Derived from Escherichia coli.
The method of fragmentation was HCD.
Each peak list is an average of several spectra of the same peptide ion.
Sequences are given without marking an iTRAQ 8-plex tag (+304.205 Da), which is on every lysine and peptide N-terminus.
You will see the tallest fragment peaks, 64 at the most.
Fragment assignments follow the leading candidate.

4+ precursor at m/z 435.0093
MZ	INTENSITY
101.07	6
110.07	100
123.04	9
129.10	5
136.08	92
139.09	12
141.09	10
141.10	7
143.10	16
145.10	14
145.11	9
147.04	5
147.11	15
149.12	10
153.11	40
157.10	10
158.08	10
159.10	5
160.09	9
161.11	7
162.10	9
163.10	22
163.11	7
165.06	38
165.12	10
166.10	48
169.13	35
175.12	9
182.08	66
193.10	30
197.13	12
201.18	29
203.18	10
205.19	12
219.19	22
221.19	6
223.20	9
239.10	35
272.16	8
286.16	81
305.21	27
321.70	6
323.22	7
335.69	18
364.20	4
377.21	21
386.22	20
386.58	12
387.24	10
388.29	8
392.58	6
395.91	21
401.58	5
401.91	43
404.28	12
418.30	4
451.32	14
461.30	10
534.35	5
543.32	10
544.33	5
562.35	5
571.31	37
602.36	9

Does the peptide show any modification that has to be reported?
No.

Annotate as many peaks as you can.
182.08 = y_1 +Y; 239.10 = y_2 +G; 571.31 = b_2 +EH; 286.16 = b_2^2+; 335.69 = b_3^2+ +V; 386.22 = b_4^2+ +T; 602.36 = b_5^2+ +K; 401.91 = b_5^3+; 377.21 = b_4-18^2+; 543.32 = a_2; 129.10 = int VG-28; 157.10 = int VG; 169.13 = int PV-28; 197.13 = int PV; 534.35 = int TK; 110.07 = immonium H; 136.08 = immonium Y; 305.21 = tag ion; 544.33 = a_2 isotope

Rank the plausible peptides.
EHVTKPVVGY
Probability correct: 0.99

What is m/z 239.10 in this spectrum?
mz=239.10; ion=y_2; description=the last 2 residues (GY), charge 1+